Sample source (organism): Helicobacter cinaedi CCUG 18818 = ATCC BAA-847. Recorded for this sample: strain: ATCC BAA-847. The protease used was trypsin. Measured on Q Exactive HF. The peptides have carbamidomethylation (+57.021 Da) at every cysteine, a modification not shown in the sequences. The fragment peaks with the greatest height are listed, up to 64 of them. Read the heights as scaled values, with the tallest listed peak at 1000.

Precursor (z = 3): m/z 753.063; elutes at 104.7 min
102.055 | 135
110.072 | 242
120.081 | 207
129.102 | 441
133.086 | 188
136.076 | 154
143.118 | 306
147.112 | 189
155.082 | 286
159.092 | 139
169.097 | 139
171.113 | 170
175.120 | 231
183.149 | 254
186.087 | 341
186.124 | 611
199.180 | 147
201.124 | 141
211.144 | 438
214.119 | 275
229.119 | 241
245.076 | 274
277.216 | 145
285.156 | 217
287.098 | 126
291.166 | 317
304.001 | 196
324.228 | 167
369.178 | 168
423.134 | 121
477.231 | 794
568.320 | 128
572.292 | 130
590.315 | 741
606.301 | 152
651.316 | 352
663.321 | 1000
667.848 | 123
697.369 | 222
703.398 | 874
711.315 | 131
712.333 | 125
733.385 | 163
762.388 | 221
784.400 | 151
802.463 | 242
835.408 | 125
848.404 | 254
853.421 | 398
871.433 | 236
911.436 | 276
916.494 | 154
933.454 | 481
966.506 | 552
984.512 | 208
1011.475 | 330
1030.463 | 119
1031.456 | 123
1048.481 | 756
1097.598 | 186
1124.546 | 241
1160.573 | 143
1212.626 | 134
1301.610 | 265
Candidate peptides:
  AVFIHESSIIDENVIIGEGSK: firm, 99%
Monoisotopic mass: 2256.1638 Da
Backbone bonds with an ion: 14 of 20
Observed mass: 2256.167 Da
Explained peaks: 102.055 -> Imm-E, 110.072 -> Imm-H, 120.081 -> Imm-F, 129.102 -> y1-H2O, 143.118 -> a2, 147.112 -> y1, 171.113 -> b2, 291.166 -> y3, 477.231 -> y5, 568.320 -> b5, 590.315 -> y6, 697.369 -> b6, 703.398 -> y7, 784.400 -> b7, 802.463 -> y8, 853.421 -> b8-H2O, 871.433 -> b8, 966.506 -> b9-H2O, 984.512 -> b9, 1097.598 -> b10, 1160.573 -> y11, 1212.626 -> b11
Looks chimeric with: ANVEWGAVEPGVDGNVGSTGWR/3 at m/z 753.03, with 175.120 -> y1, 186.087 -> b2, 285.156 -> b3, 606.301 -> y5, 663.321 -> y6, 762.388 -> y7, 933.454 -> y9, 1048.481 -> y10